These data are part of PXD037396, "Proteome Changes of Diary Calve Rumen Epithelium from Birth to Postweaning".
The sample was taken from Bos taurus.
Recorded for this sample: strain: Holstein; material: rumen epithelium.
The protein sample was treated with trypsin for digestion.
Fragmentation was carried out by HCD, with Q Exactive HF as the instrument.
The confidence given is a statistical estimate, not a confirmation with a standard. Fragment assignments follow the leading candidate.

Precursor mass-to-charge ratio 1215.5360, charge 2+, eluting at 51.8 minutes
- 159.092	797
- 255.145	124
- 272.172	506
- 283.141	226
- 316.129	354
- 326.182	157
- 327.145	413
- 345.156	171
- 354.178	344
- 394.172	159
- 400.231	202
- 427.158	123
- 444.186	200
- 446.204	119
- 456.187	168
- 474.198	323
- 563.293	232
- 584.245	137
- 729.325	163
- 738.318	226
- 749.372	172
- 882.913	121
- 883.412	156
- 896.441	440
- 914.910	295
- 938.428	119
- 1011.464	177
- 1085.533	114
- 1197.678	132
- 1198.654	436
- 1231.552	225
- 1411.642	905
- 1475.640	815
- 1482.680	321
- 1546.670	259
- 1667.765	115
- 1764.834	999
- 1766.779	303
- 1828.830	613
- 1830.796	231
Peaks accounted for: 159.092 (imm W) | 255.145 (y2-NH3) | 272.172 (y2) | 283.141 (int(QPG)) | 316.129 (int(WE)) | 327.145 (b3-H2O) | 345.156 (b3) | 354.178 (int(PGGAA)) | 400.231 (y3) | 444.186 (int(WEQ)) | 446.204 (a4) | 456.187 (b4-H2O) | 474.198 (b4) | 563.293 (y4) | 584.245 (b5-H2O) | 729.325 (y11-H2O++) | 738.318 (y11++) | 749.372 (y5) | 882.913 (y16-CH4SO++) | 883.412 (y16-CH4SO++ isotope) | 896.441 (y6) | 914.910 (y16++) | 1011.464 (y7) | 1231.552 (y9) | 1411.642 (y11-CH4SO) | 1475.640 (y11) | 1482.680 (y12-CH4SO) | 1546.670 (y12) | 1667.765 (y15-CH4SO)
Best hit: GTWEQPGGAAPM(ox)GYDFWYQPR
ID confidence: firm
Competing matches: none
Modifications: oxidation on M12
Calculated monoisotopic mass: 2429.0535 Da
Precursor error: +1.6 ppm
Intensity explained: 72%
Bonds covered: 12 of 20
Taxon: Bos taurus
Measured neutral mass: 2429.057 Da
Order not fixed by the main ion series: G1-W3, P6-A9, P11-M12, G13-Y14, P20-R21